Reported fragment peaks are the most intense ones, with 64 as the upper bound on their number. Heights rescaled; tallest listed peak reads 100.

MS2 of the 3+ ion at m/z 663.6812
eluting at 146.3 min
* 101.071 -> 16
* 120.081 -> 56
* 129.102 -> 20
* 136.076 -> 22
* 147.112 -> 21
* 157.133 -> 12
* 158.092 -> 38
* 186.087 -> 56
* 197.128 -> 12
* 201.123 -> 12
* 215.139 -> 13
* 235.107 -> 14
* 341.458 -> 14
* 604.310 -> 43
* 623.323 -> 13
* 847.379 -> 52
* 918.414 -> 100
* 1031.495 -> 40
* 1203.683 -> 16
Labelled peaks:
  147.112 y1 +K
  847.379 y7
  918.414 y8 +A
  1031.495 y9 +L
  186.087 b2 +NA
  604.310 b6
  129.102 y1-H2O
  158.092 a2
  235.107 int(AY)
  101.071 imm. Q
  136.076 imm. Y
Best hit: NAAYLALQILANNDDELK
Assignment confidence: very likely, 90%
Modifications: none | Calculated mass: 1988.0215 Da | Intensity explained: 74% | Bond coverage: 6 of 17 | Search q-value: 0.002 | From protein: N5-carboxyaminoimidazole ribonucleotide mutase (purE, B9L665) | Measured neutral mass: 1988.022 Da

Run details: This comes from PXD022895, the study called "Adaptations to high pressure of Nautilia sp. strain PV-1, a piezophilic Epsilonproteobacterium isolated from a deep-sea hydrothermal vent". Origin (species): Nautilia sp. PV-1. The sample: strain: PV-1; material: cells; genome: NZ_CP026530. Proteins were proteolysed with trypsin. Acquisition instrument: Q Exactive HF.